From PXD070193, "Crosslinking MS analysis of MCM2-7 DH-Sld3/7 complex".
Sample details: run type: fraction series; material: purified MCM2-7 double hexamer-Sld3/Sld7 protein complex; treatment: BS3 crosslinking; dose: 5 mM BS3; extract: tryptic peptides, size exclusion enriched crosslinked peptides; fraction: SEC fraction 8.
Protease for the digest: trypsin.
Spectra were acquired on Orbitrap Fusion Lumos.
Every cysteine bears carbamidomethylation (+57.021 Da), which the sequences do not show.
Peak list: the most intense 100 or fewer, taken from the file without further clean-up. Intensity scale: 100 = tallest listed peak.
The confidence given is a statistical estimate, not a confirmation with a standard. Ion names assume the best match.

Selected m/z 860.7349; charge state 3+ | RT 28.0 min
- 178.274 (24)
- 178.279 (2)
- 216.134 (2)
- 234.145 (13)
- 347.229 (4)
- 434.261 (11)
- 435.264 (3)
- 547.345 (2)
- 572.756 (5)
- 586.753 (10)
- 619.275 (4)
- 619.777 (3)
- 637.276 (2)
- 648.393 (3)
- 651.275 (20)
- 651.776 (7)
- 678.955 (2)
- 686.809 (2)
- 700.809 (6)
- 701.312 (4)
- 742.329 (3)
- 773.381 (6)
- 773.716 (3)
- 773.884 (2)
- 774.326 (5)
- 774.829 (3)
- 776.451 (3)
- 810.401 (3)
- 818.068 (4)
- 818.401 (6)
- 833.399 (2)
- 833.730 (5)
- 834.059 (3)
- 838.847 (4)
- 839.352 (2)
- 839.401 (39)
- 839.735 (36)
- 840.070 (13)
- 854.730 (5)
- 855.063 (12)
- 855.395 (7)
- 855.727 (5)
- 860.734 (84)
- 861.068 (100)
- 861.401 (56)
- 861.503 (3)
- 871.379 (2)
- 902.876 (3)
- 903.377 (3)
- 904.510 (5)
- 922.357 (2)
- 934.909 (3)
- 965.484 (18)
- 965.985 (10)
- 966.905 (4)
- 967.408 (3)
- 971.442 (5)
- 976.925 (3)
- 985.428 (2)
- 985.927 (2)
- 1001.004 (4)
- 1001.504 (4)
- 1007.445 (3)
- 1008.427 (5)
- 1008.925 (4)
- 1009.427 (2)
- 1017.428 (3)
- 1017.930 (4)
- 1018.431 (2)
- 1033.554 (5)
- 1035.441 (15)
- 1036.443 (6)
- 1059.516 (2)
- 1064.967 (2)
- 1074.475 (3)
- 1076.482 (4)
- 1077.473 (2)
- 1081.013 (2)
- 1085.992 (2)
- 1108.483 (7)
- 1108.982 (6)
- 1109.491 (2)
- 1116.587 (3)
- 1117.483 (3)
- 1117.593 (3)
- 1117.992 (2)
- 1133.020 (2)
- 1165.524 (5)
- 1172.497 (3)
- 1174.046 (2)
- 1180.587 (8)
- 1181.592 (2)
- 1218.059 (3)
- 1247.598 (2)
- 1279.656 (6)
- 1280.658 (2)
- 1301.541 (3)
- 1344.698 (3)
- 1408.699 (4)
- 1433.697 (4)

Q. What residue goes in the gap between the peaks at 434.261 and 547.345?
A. The residue matching the gap of 113.084 is leucine or isoleucine (L/I), residue mass 113.084.

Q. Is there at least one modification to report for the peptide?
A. Yes. On the peptide: oxidation on M1 and oxidation on M13.

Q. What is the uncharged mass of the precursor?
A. By the relation M = (m/z − 1.00728) × 3, M is 2579.183 Da.

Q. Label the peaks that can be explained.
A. y2 (234.145), y3 (347.229), y4 (434.261), y5 (547.345), y6 (648.393), y7 (776.451), y8 (904.510), y9 (1033.554), y10 (1180.587), y11 (1279.656), y12 (1408.699), y13++ (773.381), b8 (922.357), b9 (1035.441), b10 (1172.497), b10++ (586.753), b11 (1301.541), b11++ (651.275), b12++ (700.809), b13++ (774.326), b14++ (838.847), b15++ (902.876), b16++ (966.905), b17++ (1017.428), b19++ (1117.483), y2-H2O (216.134), y10-CH4SO (1116.587), y12-CH4SO (1344.698), b9-CH4SO (971.442), b17-H2O++ (1008.427), b18-H2O++ (1064.967), b19-H2O++ (1108.483), b20-NH3++ (1165.524), a9 (1007.445), precursor-CH4SO+++ (839.401), precursor-H2O+++ (854.730), precursor-NH3+++ (855.063), precursor+++ (860.734), y4 M+1 (435.264), b11++ M+1 (651.776), b12++ M+1 (701.312), y13++ M+1 (773.884), b13++ M+1 (774.829), b14++ M+1 (839.352), precursor-CH4SO+++ M+1 (839.735), precursor-CH4SO+++ M+2 (840.070), precursor-NH3+++ M+1 (855.395), precursor-NH3+++ M+2 (855.727), precursor+++ M+1 (861.068), precursor+++ M+2 (861.401), b15++ M+1 (903.377), b16++ M+1 (967.408), b17-H2O++ M+1 (1008.925), b17-H2O++ M+2 (1009.427), b17++ M+1 (1017.930), b17++ M+2 (1018.431), b9 M+1 (1036.443), b19-H2O++ M+1 (1108.982), b19-H2O++ M+2 (1109.491), y10-CH4SO M+1 (1117.593), b19++ M+1 (1117.992), y10 M+1 (1181.592), y11 M+1 (1280.658)

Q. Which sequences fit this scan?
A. M[+15.9949]DESDRTAIHEVM[+15.9949]EQQTISISK (confidence 99%)